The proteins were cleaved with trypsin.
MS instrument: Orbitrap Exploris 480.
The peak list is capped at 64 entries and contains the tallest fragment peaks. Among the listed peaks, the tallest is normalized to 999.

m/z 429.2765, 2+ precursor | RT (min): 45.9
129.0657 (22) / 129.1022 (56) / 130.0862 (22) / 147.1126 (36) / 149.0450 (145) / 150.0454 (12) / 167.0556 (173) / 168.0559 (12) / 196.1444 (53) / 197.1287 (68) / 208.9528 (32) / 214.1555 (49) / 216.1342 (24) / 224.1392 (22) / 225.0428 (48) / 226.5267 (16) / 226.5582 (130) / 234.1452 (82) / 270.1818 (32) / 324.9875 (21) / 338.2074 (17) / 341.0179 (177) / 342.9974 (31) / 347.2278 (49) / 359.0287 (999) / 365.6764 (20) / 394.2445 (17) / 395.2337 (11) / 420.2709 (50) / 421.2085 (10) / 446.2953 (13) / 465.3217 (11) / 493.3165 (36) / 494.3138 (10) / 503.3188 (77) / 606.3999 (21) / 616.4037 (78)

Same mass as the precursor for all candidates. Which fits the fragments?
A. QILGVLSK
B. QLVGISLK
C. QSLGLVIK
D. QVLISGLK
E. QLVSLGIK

A, peptide QILGVLSK.

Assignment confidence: 99%
Explained peaks:
mz,ion
234.1452,y2
616.4037,y6
503.3188,y5
129.1022,y1-H2O
420.2709,p-H2O++
214.1555,a2
347.2278,y3
493.3165,b5-H2O
147.1126,y1
270.1818,int(LGV)
216.1342,y2-H2O
130.0862,y1-NH3
224.1392,b2-H2O
606.3999,b6-H2O
394.2445,b4-H2O
338.2074,b3-NH3
446.2953,y4
395.2337,b4-NH3